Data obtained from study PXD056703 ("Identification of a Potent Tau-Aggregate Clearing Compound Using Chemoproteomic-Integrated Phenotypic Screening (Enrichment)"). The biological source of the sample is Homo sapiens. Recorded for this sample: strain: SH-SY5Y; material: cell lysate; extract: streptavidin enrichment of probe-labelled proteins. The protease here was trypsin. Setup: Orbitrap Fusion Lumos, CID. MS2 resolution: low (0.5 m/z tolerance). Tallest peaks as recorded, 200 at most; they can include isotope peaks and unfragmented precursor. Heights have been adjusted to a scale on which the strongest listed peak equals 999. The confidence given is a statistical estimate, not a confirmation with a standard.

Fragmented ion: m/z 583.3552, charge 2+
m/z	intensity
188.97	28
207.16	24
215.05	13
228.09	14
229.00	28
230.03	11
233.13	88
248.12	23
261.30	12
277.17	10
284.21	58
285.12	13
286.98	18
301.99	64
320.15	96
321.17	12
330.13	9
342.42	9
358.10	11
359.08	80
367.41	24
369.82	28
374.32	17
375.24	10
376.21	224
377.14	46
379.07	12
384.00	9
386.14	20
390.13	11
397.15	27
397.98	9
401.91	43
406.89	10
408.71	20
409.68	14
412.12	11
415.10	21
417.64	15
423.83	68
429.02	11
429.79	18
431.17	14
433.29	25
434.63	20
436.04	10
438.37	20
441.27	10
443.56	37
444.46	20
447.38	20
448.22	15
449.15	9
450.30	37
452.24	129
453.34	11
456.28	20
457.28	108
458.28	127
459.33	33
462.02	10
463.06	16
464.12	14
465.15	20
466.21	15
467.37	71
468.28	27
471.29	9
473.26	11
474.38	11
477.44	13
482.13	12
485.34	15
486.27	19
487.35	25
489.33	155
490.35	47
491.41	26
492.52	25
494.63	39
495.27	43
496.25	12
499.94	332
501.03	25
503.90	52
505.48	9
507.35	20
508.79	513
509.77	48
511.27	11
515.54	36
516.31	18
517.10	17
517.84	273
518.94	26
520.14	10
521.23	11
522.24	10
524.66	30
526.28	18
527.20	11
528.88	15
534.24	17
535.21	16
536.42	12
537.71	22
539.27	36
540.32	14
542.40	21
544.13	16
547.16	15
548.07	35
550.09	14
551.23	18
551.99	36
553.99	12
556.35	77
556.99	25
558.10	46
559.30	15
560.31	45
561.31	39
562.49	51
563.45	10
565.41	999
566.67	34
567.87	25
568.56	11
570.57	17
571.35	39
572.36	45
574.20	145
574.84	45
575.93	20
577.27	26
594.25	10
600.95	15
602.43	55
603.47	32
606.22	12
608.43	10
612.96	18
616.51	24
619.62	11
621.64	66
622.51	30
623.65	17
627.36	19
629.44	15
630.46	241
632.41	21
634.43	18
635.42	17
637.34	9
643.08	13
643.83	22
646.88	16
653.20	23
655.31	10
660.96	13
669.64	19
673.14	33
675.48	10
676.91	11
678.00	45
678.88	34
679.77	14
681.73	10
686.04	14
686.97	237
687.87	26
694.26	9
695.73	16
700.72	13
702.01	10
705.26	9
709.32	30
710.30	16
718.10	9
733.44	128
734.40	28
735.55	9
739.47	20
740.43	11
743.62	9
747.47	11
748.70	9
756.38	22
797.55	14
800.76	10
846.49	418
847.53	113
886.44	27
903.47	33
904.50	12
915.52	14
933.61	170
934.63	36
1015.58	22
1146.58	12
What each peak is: 233.13 = y2, 320.15 = y3, 433.29 = y4, 709.32 = y6, 457.28 = b2, 733.44 = b4, 846.49 = b5, 933.61 = b6, 517.84 = b7++, 458.28 = b6-H2O++, 508.79 = b7-H2O++, 574.20 = precursor-H2O++, 710.30 = y6 13C, 734.40 = b4 13C, 847.53 = b5 13C, 934.63 = b6 13C
Putative IDs:
  VK[+229.1629]EFLSTL (90%)
PTMs: a TMT 6/10/11-plex tag on K2
Chemical formula: C52[13C]4H93N10[15N]O15
Calculated monoisotopic mass: 1164.6957 Da
Intensity explained: 27%
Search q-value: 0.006
Precursor neutral mass: 1164.696 Da